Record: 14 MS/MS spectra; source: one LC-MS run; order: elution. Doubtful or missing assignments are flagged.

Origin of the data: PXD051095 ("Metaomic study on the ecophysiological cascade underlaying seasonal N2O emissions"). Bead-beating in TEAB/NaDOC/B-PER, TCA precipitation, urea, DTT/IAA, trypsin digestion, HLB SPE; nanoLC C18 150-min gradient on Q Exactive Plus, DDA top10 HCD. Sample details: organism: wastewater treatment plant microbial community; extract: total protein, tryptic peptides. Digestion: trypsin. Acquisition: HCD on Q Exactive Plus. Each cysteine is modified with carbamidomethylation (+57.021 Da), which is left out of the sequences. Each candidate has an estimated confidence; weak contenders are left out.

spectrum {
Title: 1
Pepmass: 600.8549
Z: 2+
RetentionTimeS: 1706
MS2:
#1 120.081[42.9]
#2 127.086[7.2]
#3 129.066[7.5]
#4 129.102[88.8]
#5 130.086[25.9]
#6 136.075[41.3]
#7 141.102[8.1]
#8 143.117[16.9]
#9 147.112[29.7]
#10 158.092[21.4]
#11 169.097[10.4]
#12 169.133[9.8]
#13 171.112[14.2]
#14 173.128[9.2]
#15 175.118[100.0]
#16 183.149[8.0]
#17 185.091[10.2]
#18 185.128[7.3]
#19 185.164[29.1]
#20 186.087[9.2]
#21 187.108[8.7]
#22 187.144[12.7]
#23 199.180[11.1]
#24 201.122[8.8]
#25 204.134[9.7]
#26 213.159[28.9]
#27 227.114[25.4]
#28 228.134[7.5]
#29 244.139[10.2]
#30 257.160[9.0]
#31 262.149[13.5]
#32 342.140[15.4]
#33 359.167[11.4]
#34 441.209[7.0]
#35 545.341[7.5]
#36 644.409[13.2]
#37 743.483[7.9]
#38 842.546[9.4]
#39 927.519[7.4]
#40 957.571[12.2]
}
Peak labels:
175.118: y1
545.341: y5
644.409: y6
743.483: y7
842.546: y8
957.571: y9
244.139: b2
359.167: b3
927.519: b9
158.092: y1-NH3
257.160: y2-NH3
227.114: b2-NH3
342.140: b3-NH3
441.209: b4-NH3
Sequences that fit:
* SRDVVVLSAVR	75%

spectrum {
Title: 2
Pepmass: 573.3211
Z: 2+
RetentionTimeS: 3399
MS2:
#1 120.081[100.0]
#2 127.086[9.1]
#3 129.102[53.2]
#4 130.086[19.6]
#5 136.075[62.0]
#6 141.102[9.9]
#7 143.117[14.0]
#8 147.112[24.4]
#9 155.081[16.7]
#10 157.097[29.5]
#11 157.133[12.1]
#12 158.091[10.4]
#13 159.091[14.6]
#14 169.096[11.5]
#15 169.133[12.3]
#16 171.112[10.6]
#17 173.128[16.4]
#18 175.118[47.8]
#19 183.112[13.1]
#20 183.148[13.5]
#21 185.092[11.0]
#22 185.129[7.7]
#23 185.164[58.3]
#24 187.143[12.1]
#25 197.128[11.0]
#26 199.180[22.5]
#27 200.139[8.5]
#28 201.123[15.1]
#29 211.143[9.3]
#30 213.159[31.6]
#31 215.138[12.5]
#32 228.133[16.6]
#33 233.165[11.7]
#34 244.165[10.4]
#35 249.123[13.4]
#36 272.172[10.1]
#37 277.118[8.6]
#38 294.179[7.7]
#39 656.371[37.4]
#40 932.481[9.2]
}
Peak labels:
175.118: y1
656.371: y6
932.481: y8
213.159: b2
158.091: y1-NH3
185.164: a2
120.081: immonium F
Sequences that fit:
* VLFEPGEVVR isolated at M+1	40%

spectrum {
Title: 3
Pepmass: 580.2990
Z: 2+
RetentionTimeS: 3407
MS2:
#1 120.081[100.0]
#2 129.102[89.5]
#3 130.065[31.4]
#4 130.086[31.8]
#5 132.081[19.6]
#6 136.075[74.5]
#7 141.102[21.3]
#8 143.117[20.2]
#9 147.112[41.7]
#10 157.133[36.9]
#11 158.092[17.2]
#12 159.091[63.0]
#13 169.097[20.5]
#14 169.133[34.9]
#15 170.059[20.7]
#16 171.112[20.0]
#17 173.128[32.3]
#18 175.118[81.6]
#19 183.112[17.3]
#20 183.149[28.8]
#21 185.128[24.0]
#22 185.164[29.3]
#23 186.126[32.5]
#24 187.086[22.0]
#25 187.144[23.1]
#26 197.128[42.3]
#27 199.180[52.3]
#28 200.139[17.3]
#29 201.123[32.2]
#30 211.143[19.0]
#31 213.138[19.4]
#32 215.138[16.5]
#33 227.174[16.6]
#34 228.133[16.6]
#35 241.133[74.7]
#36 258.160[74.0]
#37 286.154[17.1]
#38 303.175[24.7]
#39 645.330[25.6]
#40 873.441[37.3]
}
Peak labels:
175.118: y1
303.175: y2
873.441: y7
286.154: b2
158.092: y1-NH3
258.160: a2
159.091: immonium W
Sequences that fit:
* WVDQVVEQR isolated at M+1	45%

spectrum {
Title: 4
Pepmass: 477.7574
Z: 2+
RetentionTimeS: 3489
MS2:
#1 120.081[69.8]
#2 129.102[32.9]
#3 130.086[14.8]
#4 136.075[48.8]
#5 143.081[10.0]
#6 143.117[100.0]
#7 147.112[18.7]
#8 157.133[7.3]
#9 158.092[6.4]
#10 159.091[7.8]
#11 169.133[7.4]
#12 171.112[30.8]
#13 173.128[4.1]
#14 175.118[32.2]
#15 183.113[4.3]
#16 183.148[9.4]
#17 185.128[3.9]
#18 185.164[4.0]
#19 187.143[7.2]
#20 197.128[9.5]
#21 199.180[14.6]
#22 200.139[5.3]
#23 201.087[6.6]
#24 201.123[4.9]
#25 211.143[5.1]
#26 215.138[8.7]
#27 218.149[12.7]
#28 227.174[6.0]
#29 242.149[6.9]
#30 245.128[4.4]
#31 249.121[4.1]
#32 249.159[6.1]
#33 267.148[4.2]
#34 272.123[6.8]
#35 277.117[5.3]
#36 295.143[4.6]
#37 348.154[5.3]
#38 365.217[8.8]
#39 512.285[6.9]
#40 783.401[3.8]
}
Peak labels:
147.112: y1
218.149: y2
365.217: y3
512.285: y4
783.401: y7
171.112: b2
242.149: b3
129.102: y1-H2O
130.086: y1-NH3
200.139: y2-H2O
201.123: y2-NH3
143.117: a2
143.081: internal AA
157.133: internal LA-CO
185.128: internal LA
201.087: internal AE
249.121: internal EF-CO
267.148: internal FF-CO
272.123: internal AAE
277.117: internal EF
295.143: internal FF
348.154: internal AEF
120.081: immonium F
Sequences that fit:
* GLAAEFFAK isolated at M+1	99%
Calculated monoisotopic mass: 952.5018 Da; Backbone bonds with an ion: 6 of 8; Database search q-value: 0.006

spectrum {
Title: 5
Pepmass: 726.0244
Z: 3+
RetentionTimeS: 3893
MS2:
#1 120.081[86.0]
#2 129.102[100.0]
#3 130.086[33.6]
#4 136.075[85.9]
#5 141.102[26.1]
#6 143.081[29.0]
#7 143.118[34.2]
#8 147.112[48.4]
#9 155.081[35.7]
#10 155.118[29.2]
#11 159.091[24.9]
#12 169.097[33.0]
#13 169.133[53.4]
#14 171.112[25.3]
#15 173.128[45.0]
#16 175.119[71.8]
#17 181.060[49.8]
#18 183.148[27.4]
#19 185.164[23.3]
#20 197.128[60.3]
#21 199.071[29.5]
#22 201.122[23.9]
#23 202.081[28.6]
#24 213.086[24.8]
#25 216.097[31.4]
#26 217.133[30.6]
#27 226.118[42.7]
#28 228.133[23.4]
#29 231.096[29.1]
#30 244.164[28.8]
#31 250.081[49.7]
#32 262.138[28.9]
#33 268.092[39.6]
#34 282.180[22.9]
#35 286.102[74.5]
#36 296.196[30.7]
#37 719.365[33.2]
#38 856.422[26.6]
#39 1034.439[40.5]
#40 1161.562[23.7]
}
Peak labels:
175.119: y1
719.365: y7
856.422: y8
1161.562: y11
143.081: b2
226.118: b3-H2O
120.081: immonium F
Sequences that fit:
* AATESQLSNLFSAHGTVESAR	90%
Calculated monoisotopic mass: 2175.0556 Da; Mass error: -2.0 ppm; Backbone bonds with an ion: 5 of 20; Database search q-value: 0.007; Source protein: RNA-binding protein (rbpA, B3U4S4)

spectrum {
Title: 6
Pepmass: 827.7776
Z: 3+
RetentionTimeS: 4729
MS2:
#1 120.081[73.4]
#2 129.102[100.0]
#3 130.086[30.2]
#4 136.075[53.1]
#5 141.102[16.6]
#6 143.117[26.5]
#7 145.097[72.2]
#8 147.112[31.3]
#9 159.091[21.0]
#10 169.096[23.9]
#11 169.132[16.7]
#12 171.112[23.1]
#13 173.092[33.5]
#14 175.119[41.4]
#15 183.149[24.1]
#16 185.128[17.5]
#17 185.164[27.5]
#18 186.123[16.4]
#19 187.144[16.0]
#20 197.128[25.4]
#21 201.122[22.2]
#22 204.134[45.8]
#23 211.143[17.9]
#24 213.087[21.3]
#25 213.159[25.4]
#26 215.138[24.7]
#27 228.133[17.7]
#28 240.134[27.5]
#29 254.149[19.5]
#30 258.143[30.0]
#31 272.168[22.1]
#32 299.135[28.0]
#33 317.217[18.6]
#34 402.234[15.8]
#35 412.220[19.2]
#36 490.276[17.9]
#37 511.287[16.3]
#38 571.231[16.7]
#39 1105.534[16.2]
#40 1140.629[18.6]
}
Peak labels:
147.112: y1
204.134: y2
317.217: y3
1140.629: y11
173.092: b2
129.102: y1-H2O
130.086: y1-NH3
186.123: y2-H2O
299.135: b4-H2O
412.220: b5-H2O
511.287: b6-H2O
145.097: a2
240.134: internal SGI-H2O
258.143: internal SGI
571.231: internal PDSAAE
Sequences that fit:
* TASGIVIPDSAAEKPDQGEILAIGK isolated at M+1	60%

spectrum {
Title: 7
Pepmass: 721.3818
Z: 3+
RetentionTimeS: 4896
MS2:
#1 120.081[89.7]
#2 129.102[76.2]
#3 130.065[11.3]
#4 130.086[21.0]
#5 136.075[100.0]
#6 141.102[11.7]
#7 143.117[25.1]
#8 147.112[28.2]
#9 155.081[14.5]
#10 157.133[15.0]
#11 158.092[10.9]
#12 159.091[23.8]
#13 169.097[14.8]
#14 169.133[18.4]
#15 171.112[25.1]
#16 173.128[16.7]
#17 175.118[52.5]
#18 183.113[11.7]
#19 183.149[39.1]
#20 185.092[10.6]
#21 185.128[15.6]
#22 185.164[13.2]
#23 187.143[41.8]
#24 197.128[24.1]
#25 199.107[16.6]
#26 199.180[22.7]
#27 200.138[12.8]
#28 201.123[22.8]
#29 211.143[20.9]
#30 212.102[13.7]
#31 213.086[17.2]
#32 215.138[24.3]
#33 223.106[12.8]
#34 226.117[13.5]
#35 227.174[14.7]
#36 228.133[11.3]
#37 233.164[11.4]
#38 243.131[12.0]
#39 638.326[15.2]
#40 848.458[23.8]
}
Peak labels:
175.118: y1
638.326: y5
848.458: y7
171.112: b2
158.092: y1-NH3
143.117: a2
120.081: immonium F
Sequences that fit:
* GLMAKPDGSIIETPITTNFR isolated at M+1	50%

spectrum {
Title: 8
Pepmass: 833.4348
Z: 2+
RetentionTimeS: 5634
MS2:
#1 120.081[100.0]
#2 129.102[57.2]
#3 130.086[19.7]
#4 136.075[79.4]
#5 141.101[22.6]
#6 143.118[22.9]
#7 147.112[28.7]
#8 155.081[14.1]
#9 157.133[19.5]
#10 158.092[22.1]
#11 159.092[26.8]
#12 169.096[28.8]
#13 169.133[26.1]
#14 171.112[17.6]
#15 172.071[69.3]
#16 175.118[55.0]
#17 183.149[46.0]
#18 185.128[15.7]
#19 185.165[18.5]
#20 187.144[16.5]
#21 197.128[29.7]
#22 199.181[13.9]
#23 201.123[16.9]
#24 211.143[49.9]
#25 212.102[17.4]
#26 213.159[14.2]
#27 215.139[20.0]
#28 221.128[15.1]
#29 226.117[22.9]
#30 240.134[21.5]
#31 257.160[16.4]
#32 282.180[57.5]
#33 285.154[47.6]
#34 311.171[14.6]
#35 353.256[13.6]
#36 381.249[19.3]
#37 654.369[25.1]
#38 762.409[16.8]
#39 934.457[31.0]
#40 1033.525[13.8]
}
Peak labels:
175.118: y1
762.409: y8
934.457: y10
1033.525: y11
172.071: b2
285.154: b3
158.092: y1-NH3
257.160: a3
136.075: immonium Y
Sequences that fit:
* GNLIAYVGDVVGTGSSR isolated at M+1	70%

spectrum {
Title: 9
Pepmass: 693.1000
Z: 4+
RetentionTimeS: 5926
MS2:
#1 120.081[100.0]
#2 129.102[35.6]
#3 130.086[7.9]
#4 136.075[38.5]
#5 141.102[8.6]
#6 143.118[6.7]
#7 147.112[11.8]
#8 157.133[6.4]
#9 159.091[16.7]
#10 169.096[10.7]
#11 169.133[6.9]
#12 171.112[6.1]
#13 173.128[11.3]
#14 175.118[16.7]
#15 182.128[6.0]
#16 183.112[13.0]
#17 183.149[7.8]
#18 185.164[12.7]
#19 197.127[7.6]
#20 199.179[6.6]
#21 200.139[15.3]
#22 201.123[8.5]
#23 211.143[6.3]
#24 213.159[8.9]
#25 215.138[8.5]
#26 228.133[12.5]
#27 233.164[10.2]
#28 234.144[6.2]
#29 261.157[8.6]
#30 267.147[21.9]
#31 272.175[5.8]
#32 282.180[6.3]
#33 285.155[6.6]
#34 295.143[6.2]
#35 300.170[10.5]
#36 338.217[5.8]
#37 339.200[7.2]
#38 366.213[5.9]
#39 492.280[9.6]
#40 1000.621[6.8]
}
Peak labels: no assignments
Sequences that fit: no reliable match

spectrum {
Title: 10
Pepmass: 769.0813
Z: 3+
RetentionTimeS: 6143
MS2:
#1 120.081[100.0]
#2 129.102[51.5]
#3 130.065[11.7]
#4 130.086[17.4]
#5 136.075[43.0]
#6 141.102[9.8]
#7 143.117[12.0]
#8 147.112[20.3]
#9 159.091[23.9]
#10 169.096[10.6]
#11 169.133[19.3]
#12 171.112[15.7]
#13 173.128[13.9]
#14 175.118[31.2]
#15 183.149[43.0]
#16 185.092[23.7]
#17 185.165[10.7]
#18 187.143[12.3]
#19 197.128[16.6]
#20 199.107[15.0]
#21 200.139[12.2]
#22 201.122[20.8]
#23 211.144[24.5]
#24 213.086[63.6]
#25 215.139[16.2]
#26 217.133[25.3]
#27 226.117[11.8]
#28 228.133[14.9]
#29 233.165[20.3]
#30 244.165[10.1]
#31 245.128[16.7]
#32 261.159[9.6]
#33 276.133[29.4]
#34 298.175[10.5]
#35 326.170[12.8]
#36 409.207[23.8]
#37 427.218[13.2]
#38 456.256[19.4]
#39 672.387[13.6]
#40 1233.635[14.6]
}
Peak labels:
175.118: y1
1233.635: y11
456.256: b4
120.081: immonium F
Sequences that fit:
* RAIDKPFLMPIEDVFTISGR	40%

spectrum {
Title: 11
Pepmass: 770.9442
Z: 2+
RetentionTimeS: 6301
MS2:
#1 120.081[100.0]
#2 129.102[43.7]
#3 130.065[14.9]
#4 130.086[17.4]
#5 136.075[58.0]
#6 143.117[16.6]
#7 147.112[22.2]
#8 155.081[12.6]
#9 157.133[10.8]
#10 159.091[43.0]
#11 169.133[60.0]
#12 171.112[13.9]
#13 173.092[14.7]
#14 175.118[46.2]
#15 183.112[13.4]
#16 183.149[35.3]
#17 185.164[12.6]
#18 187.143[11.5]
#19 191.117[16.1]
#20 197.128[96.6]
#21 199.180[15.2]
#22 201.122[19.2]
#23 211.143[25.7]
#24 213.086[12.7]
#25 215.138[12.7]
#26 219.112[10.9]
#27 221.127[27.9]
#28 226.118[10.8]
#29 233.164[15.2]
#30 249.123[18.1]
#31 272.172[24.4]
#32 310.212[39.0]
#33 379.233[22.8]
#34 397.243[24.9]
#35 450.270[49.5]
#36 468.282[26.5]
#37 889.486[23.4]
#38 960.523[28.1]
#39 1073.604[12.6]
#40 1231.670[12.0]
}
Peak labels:
147.112: y1
889.486: y8
960.523: y9
1073.604: y10
201.122: b2
468.282: b5
129.102: y1-H2O
130.086: y1-NH3
183.112: b2-H2O
450.270: b5-H2O
Sequences that fit:
* LSAPVLAQELTGTLK	80%

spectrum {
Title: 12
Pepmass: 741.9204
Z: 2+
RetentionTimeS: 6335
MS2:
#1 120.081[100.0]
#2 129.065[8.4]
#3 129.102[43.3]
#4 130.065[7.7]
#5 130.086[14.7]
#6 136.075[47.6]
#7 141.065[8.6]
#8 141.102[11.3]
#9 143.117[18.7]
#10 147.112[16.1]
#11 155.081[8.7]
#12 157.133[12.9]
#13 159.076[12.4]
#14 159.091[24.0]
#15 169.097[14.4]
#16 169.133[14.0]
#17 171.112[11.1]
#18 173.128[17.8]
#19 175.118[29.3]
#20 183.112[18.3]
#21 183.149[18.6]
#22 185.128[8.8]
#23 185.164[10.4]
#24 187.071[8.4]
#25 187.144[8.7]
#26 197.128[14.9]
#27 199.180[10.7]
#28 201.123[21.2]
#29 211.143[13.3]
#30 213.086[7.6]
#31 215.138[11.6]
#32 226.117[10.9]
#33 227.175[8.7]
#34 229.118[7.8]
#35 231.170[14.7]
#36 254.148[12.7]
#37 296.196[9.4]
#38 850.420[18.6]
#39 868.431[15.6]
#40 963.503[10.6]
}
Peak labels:
231.170: y2
185.128: b2
868.431: b9
850.420: b9-H2O
963.503: b10-H2O
157.133: a2
Sequences that fit:
* IAHGMLSASLISAVL	60%

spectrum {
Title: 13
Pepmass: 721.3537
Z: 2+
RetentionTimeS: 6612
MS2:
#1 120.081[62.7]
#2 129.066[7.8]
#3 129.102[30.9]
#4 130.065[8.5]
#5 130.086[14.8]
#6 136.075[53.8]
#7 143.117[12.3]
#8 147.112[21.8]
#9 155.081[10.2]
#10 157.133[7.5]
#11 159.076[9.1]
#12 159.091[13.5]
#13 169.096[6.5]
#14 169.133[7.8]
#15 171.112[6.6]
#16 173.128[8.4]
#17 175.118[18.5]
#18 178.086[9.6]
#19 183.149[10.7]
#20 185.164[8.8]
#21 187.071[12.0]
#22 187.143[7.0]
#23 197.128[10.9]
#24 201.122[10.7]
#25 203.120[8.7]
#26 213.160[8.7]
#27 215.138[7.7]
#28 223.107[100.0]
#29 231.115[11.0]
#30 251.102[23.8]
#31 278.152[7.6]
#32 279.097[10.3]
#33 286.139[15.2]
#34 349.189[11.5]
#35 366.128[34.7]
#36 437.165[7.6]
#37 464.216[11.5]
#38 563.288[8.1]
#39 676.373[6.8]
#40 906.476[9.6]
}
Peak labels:
147.112: y1
278.152: y2
349.189: y3
464.216: y4
563.288: y5
676.373: y6
906.476: y8
251.102: b2
366.128: b3
437.165: b4
129.102: y1-H2O
130.086: y1-NH3
223.107: a2
143.117: internal AV-CO
159.076: internal DA-CO
171.112: internal AV
185.164: internal VL-CO
187.071: internal DA
203.120: internal VM-CO
213.160: internal VL
231.115: internal VM
279.097: internal YD
286.139: internal DAV
136.075: immonium Y
Sequences that fit:
* SYDAVMVLVDAMK	99%
Calculated monoisotopic mass: 1440.6993 Da; Mass error: -4.5 ppm; Backbone bonds with an ion: 10 of 12; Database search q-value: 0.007; Source protein: Leucine-, isoleucine-, valine-, threonine-, and alanine-binding protein (ACCUM_0680, A0A5S4ETG5)

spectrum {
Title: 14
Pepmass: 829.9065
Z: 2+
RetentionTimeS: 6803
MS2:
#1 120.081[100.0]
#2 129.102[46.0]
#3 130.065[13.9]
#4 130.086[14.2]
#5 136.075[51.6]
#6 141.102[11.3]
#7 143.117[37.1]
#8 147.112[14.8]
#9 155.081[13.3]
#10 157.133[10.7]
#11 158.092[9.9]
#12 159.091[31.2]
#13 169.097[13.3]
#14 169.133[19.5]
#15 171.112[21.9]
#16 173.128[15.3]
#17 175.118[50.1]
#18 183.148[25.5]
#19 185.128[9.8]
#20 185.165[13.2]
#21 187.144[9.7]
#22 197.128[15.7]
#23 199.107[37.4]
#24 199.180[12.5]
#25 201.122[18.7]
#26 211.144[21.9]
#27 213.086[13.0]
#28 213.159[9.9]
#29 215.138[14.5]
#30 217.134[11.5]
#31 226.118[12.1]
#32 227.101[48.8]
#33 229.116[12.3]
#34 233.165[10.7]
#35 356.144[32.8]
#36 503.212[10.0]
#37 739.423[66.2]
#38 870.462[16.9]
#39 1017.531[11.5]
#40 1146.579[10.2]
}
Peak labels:
175.118: y1
739.423: y6
870.462: y7
1017.531: y8
1146.579: y9
171.112: b2
158.092: y1-NH3
143.117: a2
356.144: internal PEE
503.212: internal PEEF
120.081: immonium F
159.091: immonium W
Sequences that fit:
* GLDPEEFMPPALWR isolated at M+1	90%
Calculated monoisotopic mass: 1656.7970 Da; Backbone bonds with an ion: 6 of 13; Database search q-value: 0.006; Source protein: Small ribosomal subunit protein uS5 (rpsE, R4Z1I9)